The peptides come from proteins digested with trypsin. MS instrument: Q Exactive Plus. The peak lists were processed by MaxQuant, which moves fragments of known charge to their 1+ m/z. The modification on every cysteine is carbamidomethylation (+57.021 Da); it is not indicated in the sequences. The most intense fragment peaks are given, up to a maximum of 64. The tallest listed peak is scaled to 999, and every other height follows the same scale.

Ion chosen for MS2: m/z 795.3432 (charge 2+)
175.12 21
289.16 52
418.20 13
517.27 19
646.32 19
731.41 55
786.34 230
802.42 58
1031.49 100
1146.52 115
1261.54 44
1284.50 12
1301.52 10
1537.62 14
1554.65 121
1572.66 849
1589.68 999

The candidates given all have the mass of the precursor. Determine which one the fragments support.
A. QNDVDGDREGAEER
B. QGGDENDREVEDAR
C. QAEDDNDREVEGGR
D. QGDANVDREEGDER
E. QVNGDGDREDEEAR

C. In terms of matched b and y ions, the counts are 1 for A, 1 for B, 10 for C, 1 for D and 1 for E.

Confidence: very high
Interpreted peaks: [(175.12, "y1"), (289.16, "y3"), (418.20, "y4"), (517.27, "y5"), (646.32, "y6"), (786.34, "p-H2O++"), (802.42, "y7"), (1031.49, "y9"), (1146.52, "y10"), (1261.54, "y11"), (1284.50, "b11-NH3"), (1301.52, "b11"), (1589.68, "p")]